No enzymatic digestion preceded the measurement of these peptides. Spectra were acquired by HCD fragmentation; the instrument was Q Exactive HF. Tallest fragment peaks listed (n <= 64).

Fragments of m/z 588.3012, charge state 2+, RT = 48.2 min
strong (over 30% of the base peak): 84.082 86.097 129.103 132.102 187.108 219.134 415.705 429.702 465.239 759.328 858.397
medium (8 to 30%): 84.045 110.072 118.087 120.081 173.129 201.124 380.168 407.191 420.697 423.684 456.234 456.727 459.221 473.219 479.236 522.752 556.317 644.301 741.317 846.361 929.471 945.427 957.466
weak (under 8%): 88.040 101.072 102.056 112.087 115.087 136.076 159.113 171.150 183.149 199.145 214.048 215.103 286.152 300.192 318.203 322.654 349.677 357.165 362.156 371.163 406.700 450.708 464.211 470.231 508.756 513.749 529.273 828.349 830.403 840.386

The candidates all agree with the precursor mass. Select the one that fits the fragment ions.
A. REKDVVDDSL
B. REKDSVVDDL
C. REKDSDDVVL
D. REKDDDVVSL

D - REKDDDVVSL. In terms of matched b and y ions, the counts are 7 for A, 7 for B, 8 for C and 14 for D.

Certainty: 0.99
Annotation:
y2+ 219.13
b7++ 429.70
K-NH3 immonium 84.08
b7+ 858.40
L/I immonium 86.10
b6+ 759.33
y1+ 132.10
int. VS 187.11
b6++ 380.17
b8+ 957.47
a8+ 929.47
b7-H2O++ 420.70
b5+ 644.30
b6-H2O+ 741.32
y2-H2O+ 201.12
b8++ 479.24
E-H2O immonium 84.05
b9++ 522.75
b6-H2O++ 371.16
b4+ 529.27
b5++ 322.65
int. VV-CO 171.15
a7+ 830.40
y3+ 318.20
int. VS-CO 159.11
E immonium 102.06
b2+ 286.15
R-NH3 immonium 112.09
int. DV 215.10
b9-H2O++ 513.75
D immonium 88.04
y3-H2O+ 300.19
b7-H2O+ 840.39
int. VV 199.15
b8-H2O++ 470.23